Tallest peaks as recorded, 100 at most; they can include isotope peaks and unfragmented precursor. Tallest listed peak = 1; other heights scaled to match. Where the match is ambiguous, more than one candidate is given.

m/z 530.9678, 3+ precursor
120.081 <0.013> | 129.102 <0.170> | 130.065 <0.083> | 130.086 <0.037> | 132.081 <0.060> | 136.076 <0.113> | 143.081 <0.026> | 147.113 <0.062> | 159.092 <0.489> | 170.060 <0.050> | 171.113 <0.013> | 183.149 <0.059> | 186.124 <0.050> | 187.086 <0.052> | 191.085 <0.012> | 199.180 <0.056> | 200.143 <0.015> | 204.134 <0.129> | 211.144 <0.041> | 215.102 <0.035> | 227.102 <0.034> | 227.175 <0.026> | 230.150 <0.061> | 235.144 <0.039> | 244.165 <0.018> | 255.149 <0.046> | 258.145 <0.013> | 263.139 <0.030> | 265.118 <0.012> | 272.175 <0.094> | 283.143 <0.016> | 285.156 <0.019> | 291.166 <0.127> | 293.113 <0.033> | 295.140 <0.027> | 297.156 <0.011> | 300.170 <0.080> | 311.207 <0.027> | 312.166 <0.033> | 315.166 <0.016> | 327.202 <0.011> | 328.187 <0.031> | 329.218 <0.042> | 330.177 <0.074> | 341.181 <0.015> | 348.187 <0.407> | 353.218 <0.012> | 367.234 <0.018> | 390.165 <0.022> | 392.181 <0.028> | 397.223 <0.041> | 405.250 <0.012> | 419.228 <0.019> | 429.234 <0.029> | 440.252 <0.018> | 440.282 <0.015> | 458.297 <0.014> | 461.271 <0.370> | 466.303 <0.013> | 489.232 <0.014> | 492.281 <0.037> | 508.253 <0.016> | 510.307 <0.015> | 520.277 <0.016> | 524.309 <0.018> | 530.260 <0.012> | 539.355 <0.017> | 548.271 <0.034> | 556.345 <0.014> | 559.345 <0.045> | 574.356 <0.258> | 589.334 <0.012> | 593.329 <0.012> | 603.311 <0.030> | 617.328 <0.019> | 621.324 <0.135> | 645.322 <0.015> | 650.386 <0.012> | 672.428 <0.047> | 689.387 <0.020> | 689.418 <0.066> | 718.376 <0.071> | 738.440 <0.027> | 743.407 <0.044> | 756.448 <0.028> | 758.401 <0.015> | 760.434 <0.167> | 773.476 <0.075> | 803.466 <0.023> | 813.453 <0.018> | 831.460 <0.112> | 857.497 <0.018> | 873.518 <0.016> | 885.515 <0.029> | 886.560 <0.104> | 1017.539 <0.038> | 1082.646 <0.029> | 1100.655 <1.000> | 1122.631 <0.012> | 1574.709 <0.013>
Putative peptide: TKVYEPLWLIGSGK 99%
PTMs: none
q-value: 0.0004
From protein: 40S ribosomal protein S16, putative (PF3D7_0813900, Q8IAX5)
Protein positions: 47-60
Taxon: Plasmodium falciparum
Observed mass: 1589.882 Da
Ions assigned:
m/z 159.092: W immonium
m/z 348.187: y4
m/z 461.271: y5
m/z 574.356: y6
m/z 129.102: y1-H2O
m/z 760.434: y7
m/z 621.324: b5
m/z 204.134: y2
m/z 291.166: y3
m/z 136.076: Y immonium
m/z 831.460: b7
m/z 272.175: internal LW-CO
m/z 300.170: internal LW
m/z 330.177: y4-H2O
m/z 718.376: b6
m/z 147.113: y1
m/z 230.150: b2
m/z 183.149: internal PL-CO
m/z 199.180: internal LI-CO
m/z 186.124: y2-H2O
m/z 743.407: y7-NH3
m/z 329.218: b3
m/z 211.144: internal PL
m/z 397.223: internal PLW
m/z 235.144: internal VY-CO
m/z 1017.539: b8
m/z 130.086: y1-NH3
m/z 492.281: b4
m/z 227.102: internal EP
m/z 293.113: internal YE
m/z 603.311: b5-H2O
m/z 263.139: internal VY
m/z 392.181: internal VYE
m/z 311.207: b3-H2O
m/z 227.175: internal LI
m/z 803.466: a7
m/z 390.165: internal YEP
m/z 813.453: b7-H2O
m/z 520.277: internal KVYE
m/z 315.166: internal IGSG
m/z 873.518: y8
m/z 510.307: internal PLWL
m/z 556.345: y6-H2O
m/z 489.232: internal VYEP
m/z 258.145: internal IGS
m/z 171.113: internal IG
m/z 593.329: a5
m/z 265.118: internal YE-CO

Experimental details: The sample was taken from Plasmodium falciparum 3D7. Sample conditions: strain: 3D7; genotype: PfMed31 HA-tagged; treatment: bait: PfMed31-HA. The proteins underwent trypsin digestion. Which instrument? Q Exactive.